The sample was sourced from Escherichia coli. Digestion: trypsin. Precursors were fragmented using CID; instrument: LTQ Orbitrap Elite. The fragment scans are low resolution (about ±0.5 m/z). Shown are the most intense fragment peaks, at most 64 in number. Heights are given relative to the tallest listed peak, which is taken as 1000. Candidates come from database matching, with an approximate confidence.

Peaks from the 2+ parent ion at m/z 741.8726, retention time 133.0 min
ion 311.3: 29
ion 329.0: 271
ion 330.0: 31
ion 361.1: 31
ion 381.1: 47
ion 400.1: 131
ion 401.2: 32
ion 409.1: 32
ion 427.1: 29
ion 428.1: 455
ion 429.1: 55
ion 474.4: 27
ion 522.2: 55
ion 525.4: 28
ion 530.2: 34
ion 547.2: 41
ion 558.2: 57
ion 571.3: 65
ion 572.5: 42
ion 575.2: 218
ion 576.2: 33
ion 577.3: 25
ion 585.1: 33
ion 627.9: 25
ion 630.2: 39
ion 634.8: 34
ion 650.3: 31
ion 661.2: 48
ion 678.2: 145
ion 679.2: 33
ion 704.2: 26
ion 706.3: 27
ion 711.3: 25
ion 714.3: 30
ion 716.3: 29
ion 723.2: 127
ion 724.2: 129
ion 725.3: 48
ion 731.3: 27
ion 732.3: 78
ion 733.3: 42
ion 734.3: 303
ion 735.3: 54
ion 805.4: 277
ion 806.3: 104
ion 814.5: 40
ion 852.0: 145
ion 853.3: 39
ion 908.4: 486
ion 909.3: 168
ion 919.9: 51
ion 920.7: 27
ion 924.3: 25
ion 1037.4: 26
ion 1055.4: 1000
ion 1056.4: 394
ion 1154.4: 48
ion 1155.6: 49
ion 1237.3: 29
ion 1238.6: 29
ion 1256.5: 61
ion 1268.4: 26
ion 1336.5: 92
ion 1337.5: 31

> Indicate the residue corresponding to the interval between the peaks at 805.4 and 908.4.
Here the gap is 103.0, a match for cysteine (C) with its residue mass of 103.0.

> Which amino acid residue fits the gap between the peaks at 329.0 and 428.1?
Spacing 99.1 -> valine (V), residue mass 99.1.

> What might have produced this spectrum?
DVNVFCAPYDLVK
ID confidence: almost certain, 99%
Competing matches: n/a

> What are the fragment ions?
b3	329.0
a4	400.1
b4	428.1
b4 M+1	429.1
a5	547.2
b5-17	558.2
b5	575.2
b5 M+1	576.2
y11(2+)	634.8
b6-17	661.2
b6	678.2
b6 M+1	679.2
y6-18	716.3
b7-18	731.3
y6	734.3
y6 M+1	735.3
y7	805.4
y7 M+1	806.3
y8	908.4
y8 M+1	909.3
y9-18	1037.4
y9	1055.4
y9 M+1	1056.4
y10	1154.4
b11	1237.3
b12	1336.5
b12 M+1	1337.5